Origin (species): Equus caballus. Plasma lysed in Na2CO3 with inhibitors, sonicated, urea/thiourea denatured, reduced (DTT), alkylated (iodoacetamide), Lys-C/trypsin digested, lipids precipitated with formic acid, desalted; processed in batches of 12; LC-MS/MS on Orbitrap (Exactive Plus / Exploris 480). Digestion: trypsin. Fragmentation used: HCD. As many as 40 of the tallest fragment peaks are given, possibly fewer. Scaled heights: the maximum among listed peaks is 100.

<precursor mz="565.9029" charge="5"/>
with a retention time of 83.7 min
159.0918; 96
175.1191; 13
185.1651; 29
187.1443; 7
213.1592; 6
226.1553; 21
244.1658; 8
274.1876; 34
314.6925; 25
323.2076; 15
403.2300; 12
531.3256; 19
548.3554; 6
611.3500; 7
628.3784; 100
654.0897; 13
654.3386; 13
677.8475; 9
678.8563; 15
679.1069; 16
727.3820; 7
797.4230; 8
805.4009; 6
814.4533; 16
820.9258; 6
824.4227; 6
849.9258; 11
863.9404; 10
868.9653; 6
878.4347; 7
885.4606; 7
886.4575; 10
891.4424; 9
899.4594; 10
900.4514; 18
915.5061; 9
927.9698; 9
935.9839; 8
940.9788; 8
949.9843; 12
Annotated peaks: 159.0918 imm(W) | 175.1191 y1 | 185.1651 a2 | 213.1592 b2 | 226.1553 internal PK | 274.1876 y2 | 314.6925 y5²⁺ | 403.2300 y3 | 531.3256 y4 | 628.3784 y5 | 814.4533 y6 | 915.5061 y7 | 935.9839 y15-H2O²⁺
Top candidate: IVDQIRPDRQTLMWSATWPKEVR - fairly confident
Theoretical neutral mass: 2824.4807 Da
Observed mass: 2824.478 Da